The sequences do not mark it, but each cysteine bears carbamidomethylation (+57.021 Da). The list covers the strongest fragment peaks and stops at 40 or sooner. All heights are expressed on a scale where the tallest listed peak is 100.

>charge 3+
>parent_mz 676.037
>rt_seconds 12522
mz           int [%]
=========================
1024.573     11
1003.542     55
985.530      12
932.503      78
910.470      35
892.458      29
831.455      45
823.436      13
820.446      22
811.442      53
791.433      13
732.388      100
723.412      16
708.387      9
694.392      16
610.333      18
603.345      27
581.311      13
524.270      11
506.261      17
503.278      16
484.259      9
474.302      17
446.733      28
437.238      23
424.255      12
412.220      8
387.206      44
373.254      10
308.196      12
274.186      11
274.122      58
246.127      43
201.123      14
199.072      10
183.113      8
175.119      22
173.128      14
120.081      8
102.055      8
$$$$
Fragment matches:
175.119 y1 +R
274.186 y2 +V
373.254 y3 +V
474.302 y4 +T
603.345 y5 +E
732.388 y6 +E
831.455 y7 +V
932.503 y8 +T
1003.542 y9 +A
820.446 y15²⁺
274.122 b2 +CL
387.206 b3 +L
484.259 b4 +P
581.311 b5 +P
694.392 b6 +L
823.436 b7 +E
910.470 b8 +S
985.530 y9-H2O
811.442 y15-H2O²⁺
892.458 b8-H2O
246.127 a2
173.128 internal-SL-CO
183.113 internal-SL-H2O
201.123 internal-SL
308.196 internal-LPP
437.238 internal-PPLE
524.270 internal-PPLES
102.055 imm E
Possible peptides:
#1 CLLPPLESLATVEETVVR (prob. 99%)
PTMs: only the fixed ones; Chemical formula: C89H152N22O29S; Calculated monoisotopic mass: 2025.0816 Da; Explained intensity: 83%; Backbone bonds with an ion: 16 of 17; Protein's organism: Homo sapiens; Precursor neutral mass: 2025.089 Da; Stretches of unproven order: C1-L2

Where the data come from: Biological source: Homo sapiens. The sample: material: prostate tissue, FFPE radical prostatectomy; extract: whole cell protein extract, FASP digest; method: super-SILAC spike-in, SAX fractionation, Q Exactive. For these spectra the fragmentation method was HCD.